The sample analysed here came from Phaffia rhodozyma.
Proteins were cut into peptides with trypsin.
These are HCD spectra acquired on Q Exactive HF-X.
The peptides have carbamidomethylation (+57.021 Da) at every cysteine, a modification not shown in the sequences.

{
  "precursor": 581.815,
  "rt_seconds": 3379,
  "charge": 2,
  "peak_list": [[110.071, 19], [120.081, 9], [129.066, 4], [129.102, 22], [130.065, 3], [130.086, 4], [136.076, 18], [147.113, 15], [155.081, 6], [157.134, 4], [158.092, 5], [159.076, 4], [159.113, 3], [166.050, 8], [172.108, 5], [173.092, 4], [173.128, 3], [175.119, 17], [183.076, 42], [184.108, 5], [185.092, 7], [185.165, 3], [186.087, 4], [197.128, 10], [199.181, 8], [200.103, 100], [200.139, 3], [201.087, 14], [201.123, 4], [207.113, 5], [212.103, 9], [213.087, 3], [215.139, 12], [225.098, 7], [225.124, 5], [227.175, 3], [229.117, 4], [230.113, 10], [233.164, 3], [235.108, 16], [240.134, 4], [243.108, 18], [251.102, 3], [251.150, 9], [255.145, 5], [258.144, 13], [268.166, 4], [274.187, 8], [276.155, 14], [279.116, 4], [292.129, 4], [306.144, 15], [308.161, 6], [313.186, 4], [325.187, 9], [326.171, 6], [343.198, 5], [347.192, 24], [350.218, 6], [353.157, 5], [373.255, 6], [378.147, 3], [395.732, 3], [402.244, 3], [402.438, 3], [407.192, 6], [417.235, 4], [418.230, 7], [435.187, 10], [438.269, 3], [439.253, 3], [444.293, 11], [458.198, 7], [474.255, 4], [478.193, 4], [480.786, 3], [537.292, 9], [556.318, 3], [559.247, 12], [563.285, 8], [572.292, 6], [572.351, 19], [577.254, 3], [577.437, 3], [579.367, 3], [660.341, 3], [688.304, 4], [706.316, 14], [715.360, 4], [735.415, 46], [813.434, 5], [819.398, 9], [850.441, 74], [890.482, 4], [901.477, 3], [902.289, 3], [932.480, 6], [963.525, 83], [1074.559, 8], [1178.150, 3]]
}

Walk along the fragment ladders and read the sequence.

The precursor ion at m/z 581.815 carries charge 2+, so its neutral mass is 1161.615 Da.

The y ions, taken from the C-terminus, build up from water plus a proton (19.018):
y1 175.119: +156.101 = R
y2 274.187: +99.068 = V
y3 373.255: +99.068 = V
y4 444.293: +71.038 = A
y5 572.351: +128.058 = Q
y6 735.415: +163.064 = Y
y7 850.441: +115.026 = D
y8 963.525: +113.084 = L/I
From the last y ion to the intact peptide (MH+): 199.10 = a mass that would fit A + Q

b-ion ladder, read starting at the N-terminus, from a single proton (1.007):
b2 200.103: +199.096 = a mass that would fit A + Q
b3 313.186: +113.083 = L/I

What the steps support is <gap 199.096>LDYQAVVR; they leave the rest open. Any L could be I.

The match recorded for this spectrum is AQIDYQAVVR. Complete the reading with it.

199.096 Da is AQ, whose residues add up to 199.096.
Its calculated mass is 1161.614 Da, and the precursor gives 1161.615.

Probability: 99%
Peak annotations:
175.119	y1+
274.187	y2+
373.255	y3+
444.293	y4+
572.351	y5+
735.415	y6+
850.441	y7+
963.525	y8+
200.103	b2+
313.186	b3+
158.092	y1-NH3+
1074.559	y9-NH3+
537.292	y9-H2O++
183.076	b2-NH3+
172.108	a2+
201.123	int ID-CO
229.117	int ID
292.129	int YQ
478.193	int DYQA
136.076	immonium Y